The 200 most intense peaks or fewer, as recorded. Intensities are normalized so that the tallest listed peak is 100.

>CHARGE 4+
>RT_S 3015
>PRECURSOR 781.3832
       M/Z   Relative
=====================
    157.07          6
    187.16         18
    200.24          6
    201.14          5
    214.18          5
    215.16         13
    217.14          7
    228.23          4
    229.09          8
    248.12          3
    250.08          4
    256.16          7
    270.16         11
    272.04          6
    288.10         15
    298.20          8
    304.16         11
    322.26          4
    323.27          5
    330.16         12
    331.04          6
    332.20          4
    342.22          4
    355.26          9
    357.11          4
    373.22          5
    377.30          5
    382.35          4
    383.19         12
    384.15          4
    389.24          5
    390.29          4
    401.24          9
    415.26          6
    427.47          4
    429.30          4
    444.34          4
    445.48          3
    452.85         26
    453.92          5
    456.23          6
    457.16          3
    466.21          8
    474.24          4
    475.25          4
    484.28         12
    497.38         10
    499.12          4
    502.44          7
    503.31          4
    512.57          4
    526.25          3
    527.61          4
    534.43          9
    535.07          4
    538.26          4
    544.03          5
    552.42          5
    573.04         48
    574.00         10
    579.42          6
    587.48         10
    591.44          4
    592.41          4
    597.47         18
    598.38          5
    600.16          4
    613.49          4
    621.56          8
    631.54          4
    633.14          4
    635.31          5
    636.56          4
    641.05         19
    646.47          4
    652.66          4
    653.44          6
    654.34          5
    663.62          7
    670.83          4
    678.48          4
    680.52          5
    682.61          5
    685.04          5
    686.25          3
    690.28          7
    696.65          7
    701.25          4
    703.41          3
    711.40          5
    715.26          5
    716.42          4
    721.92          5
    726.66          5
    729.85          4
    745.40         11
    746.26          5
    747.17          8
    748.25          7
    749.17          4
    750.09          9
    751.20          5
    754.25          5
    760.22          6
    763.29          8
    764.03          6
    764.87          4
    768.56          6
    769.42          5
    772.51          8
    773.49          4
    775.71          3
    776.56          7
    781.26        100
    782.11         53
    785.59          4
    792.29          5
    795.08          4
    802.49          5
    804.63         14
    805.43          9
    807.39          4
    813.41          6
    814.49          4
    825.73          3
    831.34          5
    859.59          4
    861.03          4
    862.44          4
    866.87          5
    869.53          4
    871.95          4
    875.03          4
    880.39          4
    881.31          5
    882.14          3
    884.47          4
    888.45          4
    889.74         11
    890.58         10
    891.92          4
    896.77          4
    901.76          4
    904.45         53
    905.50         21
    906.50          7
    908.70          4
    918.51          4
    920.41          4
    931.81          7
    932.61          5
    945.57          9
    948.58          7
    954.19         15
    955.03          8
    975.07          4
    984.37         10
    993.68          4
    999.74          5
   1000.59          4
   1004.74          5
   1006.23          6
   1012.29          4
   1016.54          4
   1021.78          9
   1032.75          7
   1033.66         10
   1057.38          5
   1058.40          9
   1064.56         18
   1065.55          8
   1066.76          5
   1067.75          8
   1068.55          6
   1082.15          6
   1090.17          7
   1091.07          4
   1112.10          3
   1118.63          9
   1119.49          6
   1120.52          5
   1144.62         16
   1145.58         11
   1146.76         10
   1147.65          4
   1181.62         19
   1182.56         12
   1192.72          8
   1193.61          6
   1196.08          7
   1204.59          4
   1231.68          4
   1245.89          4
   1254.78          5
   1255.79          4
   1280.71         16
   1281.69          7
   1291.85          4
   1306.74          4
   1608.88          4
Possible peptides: {"ADTITITDLNGTEGLNNVVNYPGYGAHFR": "99%"}
PTMs: none
Formula: C137H208N38O46
Monoisotopic mass: 3121.5105 Da
Mass error: -2.2 ppm
Explained intensity: 23%
Bond coverage: 15 of 28
Source protein: Peptidase domain protein (Ccel_2583, B8I6R9)
Location: 344-372
Measured neutral mass: 3121.504 Da
Order not fixed by the main ion series: A1-D2, T5-I6, T7-L9, N10-G11, N16-V18, N20-Y21, G23-H27, F28-R29
Peak annotations: y2 322.26, y7 807.39, y8 904.45, y8++ 452.85, y10 1181.62, y10++ 591.44, y11 1280.71, y11++ 641.05, y14++ 804.63, y15++ 861.03, y16++ 889.74, y17++ 954.19, y18++ 1004.74, y20++ 1090.17, y23++ 1254.78, b2 187.16, b3 288.10, b4 401.24, b3-H2O 270.16, b5-H2O 484.28, b6-H2O 597.47, b8-H2O 813.41, y5 or a6 587.48, b6-H2O isotope 598.38, b8-H2O isotope 814.49, y8 isotope 905.50, y10 isotope 1182.56, y11 isotope 1281.69

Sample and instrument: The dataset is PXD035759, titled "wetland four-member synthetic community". The sample: organism: Ruminiclostridium cellulolyticum + Desulfovibrio vulgaris + Methanospirillum hungatei + Methanosaeta concilii; strain: H10 + Hildenborough + JF-1 + GP6; material: cells (quad-culture cell pellet); medium: modified VM medium with 10 g/L cellulose. Cleavage enzyme: trypsin. Instrument: LTQ Orbitrap Elite (fragmentation by HCD). The fragment scans are low resolution (about ±0.5 m/z).